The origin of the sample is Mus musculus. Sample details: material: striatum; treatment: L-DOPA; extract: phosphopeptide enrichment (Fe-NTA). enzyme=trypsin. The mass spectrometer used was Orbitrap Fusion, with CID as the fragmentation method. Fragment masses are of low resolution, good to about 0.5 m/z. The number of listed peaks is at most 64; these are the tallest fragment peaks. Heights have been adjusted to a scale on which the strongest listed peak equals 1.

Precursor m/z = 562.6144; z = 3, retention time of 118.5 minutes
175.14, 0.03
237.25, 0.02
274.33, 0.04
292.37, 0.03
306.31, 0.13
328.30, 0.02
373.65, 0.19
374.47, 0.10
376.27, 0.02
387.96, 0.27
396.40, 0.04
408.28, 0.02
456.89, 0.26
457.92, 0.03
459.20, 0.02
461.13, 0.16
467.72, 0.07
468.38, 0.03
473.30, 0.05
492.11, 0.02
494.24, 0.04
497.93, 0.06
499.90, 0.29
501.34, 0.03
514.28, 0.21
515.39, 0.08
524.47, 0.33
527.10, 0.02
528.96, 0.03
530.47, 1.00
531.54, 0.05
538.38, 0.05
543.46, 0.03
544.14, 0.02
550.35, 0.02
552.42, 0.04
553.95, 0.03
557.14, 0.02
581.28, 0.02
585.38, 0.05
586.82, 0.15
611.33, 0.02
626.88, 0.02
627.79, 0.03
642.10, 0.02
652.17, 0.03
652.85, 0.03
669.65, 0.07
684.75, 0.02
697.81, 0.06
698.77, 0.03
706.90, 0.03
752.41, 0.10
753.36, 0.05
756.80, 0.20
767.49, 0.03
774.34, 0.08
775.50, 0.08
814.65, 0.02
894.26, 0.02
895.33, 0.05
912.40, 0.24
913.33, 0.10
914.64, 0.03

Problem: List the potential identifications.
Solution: (+229.16)-LGNPYC(+57.02)S(+79.97)PTLVR
Assignment confidence: high

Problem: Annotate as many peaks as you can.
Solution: y1 175.14 | y2 274.33 | b4^2+ 306.31 | b5^2+ 387.96 | y7^2+ 456.89 | b6^2+ 467.72 | b3 514.28 | b3 iso1 515.39 | y5 585.38 | y9^2+ 586.82 | b4 611.33 | y6 752.41 | y6 iso1 753.36 | b11^2+ 756.80 | b5 774.34 | y7 912.40 | y7 iso1 913.33

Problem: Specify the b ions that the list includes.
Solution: b3, b4, b5, b6 and b11.

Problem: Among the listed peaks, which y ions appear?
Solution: y1, y2, y5, y6, y7 and y9.

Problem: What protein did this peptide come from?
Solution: SH2 domain-containing protein 5 (Sh2d5, Q8JZW5), residues 231 to 242.

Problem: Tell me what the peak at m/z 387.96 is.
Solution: The ion b5^2+ gives the peak at m/z 387.96; it corresponds to the first 5 residues (LGNPY), charge 2+.